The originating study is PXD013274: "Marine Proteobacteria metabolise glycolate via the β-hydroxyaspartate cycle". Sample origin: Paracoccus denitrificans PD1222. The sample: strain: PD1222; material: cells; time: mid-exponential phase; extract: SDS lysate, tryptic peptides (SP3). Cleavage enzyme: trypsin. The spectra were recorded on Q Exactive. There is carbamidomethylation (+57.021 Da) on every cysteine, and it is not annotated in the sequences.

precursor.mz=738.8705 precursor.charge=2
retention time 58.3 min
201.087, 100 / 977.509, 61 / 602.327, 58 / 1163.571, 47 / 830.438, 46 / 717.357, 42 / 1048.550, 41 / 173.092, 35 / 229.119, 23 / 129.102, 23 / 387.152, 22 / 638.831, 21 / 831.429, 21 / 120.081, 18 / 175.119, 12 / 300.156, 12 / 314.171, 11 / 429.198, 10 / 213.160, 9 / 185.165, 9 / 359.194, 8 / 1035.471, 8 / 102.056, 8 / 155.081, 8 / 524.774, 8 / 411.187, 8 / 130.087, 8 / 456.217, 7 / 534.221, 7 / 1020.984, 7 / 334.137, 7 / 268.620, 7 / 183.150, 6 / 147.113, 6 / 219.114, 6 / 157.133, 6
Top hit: AEIDAFLDSRPDK, probability 0.99
Elemental formula: C64H101N17O23
Mass error: +0.6 ppm
Taxon: Paracoccus denitrificans
Neutral mass: 1475.726 Da
Residues the ladder does not order: A1-E2, S9-R10, P11-D12
Fragment ions: 147.11: y1 +K | 359.19: y3 +PD | 602.33: y5 +SR | 717.36: y6 +D | 830.44: y7 +L | 977.51: y8 +F | 1048.55: y9 +A | 524.77: y9^2+ | 1163.57: y10 +D | 638.83: y11^2+ +I | 201.09: b2 +AE | 314.17: b3 +I | 429.20: b4 +D | 129.10: y1-18 | 130.09: y1-17 | 411.19: b4-18 | 173.09: a2 | 219.11: AF internal | 229.12: ID internal | 300.16: IDA internal | 456.22: DSRP internal | 102.06: E immonium | 120.08: F immonium